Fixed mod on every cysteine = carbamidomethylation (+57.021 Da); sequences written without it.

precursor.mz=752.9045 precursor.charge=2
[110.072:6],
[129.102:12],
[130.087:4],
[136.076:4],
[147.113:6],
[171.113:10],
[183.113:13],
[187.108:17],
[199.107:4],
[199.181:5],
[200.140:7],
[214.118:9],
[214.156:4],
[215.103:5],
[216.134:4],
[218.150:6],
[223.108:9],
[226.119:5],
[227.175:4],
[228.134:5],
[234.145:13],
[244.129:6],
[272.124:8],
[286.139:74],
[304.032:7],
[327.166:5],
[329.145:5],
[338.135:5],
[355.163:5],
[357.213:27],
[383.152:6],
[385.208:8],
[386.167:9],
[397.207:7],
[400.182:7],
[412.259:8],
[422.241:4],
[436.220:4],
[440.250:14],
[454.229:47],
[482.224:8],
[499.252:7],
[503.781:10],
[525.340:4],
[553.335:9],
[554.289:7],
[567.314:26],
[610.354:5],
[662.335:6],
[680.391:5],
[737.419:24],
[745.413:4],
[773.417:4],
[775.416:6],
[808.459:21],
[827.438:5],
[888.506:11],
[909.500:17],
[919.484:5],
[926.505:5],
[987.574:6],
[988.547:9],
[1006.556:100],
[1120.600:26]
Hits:
- IGDVNPTAGLIGYSK: confident
Modified residues: none; Chemical formula: C67H109N17O22; Calculated monoisotopic mass: 1503.7933 Da; Explained intensity: 77%; Cleavages seen: 13 of 14; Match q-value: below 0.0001; Organism: Helicobacter cinaedi; Residues the ladder does not order: I1-G2
Assigned peaks: 1006.56 -> y10 | 286.14 -> b3 | 454.23 -> y4 | 357.21 -> a4 | 567.31 -> y5 | 1120.60 -> y11 | 737.42 -> y7 | 808.46 -> y8 | 909.50 -> y9 | 187.11 -> internal DV-CO | 440.25 -> internal PTAGL | 234.15 -> y2 | 129.10 -> y1-H2O | 171.11 -> b2 | 503.78 -> y10(2+) | 386.17 -> internal GDVN | 988.55 -> y10-H2O | 214.12 -> internal VN | 553.34 -> internal PTAGLI | 272.12 -> internal GDV | 482.22 -> b5-NH3 | 385.21 -> b4 | 499.25 -> b5 | 397.21 -> y3 | 147.11 -> y1 | 327.17 -> internal PTAG | 215.10 -> internal DV | 680.39 -> y6 | 199.18 -> internal LI-CO | 329.15 -> internal DVN | 130.09 -> y1-NH3 | 216.13 -> y2-H2O | 436.22 -> y4-H2O | 136.08 -> Imm-Y | 227.18 -> internal LI | 199.11 -> internal PT
Apparently also in the isolation window: KDFQVILDESLAK, 2+, precursor 753.42. Ions: 218.15 -> y2 | 244.13 -> b2 | 662.34 -> y6 | 775.42 -> y7 | 888.51 -> y8 | 987.57 -> y9

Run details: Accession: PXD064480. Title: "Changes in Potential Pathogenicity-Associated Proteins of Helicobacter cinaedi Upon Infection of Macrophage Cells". Sample species: Helicobacter cinaedi CCUG 18818 = ATCC BAA-847. Sample details: strain: ATCC BAA-847. Digestion: trypsin. Measurements were performed with Q Exactive HF as the instrument.